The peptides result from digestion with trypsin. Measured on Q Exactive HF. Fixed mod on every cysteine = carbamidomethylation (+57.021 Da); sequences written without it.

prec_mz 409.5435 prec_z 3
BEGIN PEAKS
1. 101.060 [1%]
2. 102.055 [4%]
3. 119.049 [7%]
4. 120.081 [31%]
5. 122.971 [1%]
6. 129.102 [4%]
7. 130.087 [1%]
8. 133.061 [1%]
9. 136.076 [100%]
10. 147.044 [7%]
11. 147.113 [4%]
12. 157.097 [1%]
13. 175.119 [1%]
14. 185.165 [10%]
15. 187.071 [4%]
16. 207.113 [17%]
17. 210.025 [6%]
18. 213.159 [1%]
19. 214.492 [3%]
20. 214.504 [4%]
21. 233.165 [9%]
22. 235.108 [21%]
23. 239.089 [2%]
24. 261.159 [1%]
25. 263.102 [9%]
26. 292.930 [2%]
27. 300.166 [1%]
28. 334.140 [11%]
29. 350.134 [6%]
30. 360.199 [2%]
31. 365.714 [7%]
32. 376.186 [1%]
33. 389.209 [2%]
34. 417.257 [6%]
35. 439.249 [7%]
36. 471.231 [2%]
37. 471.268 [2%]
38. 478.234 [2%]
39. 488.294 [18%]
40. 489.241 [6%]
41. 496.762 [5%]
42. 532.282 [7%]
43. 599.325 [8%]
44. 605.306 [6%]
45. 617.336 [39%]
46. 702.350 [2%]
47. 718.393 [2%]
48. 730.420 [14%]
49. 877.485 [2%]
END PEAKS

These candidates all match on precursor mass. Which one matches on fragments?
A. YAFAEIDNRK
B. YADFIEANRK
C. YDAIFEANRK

Chosen: B (YADFIEANRK).

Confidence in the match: 99%
Fragment annotation:
* 136.076 = immonium Y
* 617.336 = y5
* 120.081 = immonium F
* 235.108 = b2
* 488.294 = y4
* 207.113 = a2
* 730.420 = y6
* 334.140 = int ADF
* 263.102 = int DF
* 233.165 = int FI-28
* 599.325 = y5-18
* 532.282 = y9^2+
* 439.249 = y7^2+
* 365.714 = y6^2+
* 350.134 = b3
* 417.257 = y3
* 496.762 = y8^2+
* 187.071 = int AD
* 102.055 = immonium E
* 129.102 = y1-18
* 147.113 = y1
* 471.268 = y4-17
* 471.231 = int EANR
* 877.485 = y7
* 300.166 = y5-18^2+
* 261.159 = int FI
* 130.087 = y1-17
* 376.186 = int DFI